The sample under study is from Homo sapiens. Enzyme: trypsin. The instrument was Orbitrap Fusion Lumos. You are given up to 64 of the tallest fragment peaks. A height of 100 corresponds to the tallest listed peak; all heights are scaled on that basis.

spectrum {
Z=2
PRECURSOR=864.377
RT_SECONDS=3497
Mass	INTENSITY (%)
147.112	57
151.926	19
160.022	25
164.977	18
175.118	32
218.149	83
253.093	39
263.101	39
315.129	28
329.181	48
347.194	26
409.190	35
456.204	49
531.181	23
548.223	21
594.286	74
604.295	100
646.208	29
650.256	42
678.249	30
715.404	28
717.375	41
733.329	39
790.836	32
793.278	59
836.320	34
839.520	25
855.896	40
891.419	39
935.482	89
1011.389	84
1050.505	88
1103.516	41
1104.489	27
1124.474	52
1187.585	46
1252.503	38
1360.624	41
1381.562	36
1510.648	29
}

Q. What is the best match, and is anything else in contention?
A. FDYDHDAFLGAEEAK
Conf.: near certain, 99%
Close rivals: none close

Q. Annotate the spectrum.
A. 147.112 [y1], 218.149 [y2], 253.093 [int(DH)], 263.101 [b2], 329.181 [y3-H2O], 347.194 [y3], 531.181 [int(DYDH)], 594.286 [y11^2+], 604.295 [y6], 650.256 [a5], 678.249 [b5], 717.375 [y7], 733.329 [y13^2+], 790.836 [y14^2+], 793.278 [b6], 935.482 [y9], 1011.389 [b8], 1050.505 [y10], 1124.474 [b9], 1187.585 [y11], 1252.503 [b11], 1381.562 [b12]

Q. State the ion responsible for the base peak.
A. m/z: 604.295 | Ion: y6 | Description: the last 6 residues (GAEEAK), charge 1+

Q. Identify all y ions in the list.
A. y1, y2, y3, y6, y7, y9, y10, y11, y13 and y14.

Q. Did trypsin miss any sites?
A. It has none.

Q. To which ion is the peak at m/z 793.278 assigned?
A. At m/z 793.278 the ion is b6, which denotes the first 6 residues (FDYDHD), charge 1+.